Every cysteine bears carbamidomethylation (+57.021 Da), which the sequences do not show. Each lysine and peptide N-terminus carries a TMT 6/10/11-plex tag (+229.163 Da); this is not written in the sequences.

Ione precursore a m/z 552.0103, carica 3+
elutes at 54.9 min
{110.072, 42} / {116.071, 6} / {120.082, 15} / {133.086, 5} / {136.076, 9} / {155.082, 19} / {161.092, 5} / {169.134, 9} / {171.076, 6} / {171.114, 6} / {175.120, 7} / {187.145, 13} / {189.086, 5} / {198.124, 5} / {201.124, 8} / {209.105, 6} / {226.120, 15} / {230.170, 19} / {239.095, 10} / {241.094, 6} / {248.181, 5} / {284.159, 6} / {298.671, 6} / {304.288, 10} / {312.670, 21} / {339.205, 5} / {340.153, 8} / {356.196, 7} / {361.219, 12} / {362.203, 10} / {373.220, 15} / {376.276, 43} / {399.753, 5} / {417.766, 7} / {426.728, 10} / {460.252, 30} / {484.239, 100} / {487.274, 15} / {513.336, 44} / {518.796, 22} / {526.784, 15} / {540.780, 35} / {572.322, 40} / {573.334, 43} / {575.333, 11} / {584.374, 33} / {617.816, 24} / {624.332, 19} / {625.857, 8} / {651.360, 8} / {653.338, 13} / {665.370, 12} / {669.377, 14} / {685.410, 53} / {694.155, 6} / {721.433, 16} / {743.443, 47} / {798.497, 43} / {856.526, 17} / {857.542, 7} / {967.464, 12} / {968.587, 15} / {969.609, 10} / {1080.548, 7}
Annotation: y1 at 175.12, y3 at 373.22, y4 at 460.25, y5 at 573.33, y7 at 743.44, y8 at 856.53, y9 at 969.61, b3 at 572.32, b4 at 685.41, b5 at 798.50, b7 at 968.59, y3-NH3 at 356.20, whole tag at 230.17
Peptide: VNELLLGILSPTR, probability 99%
Monoisotopic mass: 1653.0028 Da
Precursor mass error: +3.8 ppm
Explained intensity: 31%
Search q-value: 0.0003
Apparently also in the isolation window: AADHVEDLPGALSTLSDLHAHK [z=5] - y1 at 376.28, b3 at 487.27, y2 at 513.34, y3 at 584.37, b4 at 624.33, y4 at 721.43, b7 at 967.46, b8 at 1080.55

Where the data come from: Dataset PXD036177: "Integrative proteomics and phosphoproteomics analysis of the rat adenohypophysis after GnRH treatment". Sample: Rattus norvegicus. The sample: material: adenohypophysis; multiplexed conditions: negative control and GnRH (gonadorelin) treated. The protease used was trypsin. How were the spectra acquired? On Q Exactive HF, using HCD.